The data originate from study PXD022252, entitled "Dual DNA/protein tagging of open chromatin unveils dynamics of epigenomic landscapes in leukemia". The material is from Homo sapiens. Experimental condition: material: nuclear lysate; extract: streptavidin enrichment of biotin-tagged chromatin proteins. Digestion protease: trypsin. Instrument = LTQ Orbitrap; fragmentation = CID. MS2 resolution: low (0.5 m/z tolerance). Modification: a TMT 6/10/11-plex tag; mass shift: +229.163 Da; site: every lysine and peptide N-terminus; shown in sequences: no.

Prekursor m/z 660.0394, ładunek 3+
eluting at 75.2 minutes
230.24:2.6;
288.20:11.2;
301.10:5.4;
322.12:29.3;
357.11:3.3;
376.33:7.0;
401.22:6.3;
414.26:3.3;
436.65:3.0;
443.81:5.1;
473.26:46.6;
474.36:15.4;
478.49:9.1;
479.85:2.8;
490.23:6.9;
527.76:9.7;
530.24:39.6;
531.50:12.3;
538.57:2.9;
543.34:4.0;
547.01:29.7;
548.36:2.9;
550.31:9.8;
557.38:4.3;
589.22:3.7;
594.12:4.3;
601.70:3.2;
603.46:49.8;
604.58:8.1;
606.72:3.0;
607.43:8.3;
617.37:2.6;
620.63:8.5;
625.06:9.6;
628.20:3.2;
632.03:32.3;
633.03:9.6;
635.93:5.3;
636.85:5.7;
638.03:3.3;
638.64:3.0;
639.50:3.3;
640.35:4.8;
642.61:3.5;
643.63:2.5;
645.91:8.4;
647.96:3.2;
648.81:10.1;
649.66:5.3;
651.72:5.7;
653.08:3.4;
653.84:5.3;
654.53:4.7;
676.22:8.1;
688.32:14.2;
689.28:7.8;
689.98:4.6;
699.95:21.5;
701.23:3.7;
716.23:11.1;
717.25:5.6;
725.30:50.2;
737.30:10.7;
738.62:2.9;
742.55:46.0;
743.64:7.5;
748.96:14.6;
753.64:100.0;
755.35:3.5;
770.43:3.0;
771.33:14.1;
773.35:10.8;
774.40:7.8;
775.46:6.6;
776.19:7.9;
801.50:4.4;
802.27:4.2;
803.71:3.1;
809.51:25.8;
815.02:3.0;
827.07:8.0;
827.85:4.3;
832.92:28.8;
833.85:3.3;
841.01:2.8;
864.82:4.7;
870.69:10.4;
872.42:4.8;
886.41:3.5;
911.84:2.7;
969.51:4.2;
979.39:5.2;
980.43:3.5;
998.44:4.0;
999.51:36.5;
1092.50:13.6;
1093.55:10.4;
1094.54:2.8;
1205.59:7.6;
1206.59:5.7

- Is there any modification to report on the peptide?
  Negative.

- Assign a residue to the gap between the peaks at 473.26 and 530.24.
  A residue mass of 57.02, that of glycine (G), matches the observed gap of 56.98.

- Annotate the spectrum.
  376.33: y1
443.81: y7^2+
473.26: y2
474.36: y2 isotope
490.23: b2
530.24: y3
547.01: b7^2+
603.46: b8^2+
632.03: b9^2+
725.30: b11^2+
753.64: b12^2+
755.35: y6-H2O
773.35: y6
886.41: y7
979.39: b6
980.43: b6 isotope
999.51: y8
1092.50: b7
1093.55: b7 isotope
1205.59: b8
1206.59: b8 isotope

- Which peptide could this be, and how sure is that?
  YPDLNFIIGGEGPK
Estimated confidence: confident, 99%

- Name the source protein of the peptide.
  Phosphatidylinositol N-acetylglucosaminyltransferase subunit A (PIGA, P37287), residues 254 to 267.

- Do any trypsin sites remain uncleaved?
  No missed cleavages.

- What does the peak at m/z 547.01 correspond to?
  m/z 547.01 is b7^2+: the first 7 residues (YPDLNFI), charge 2+.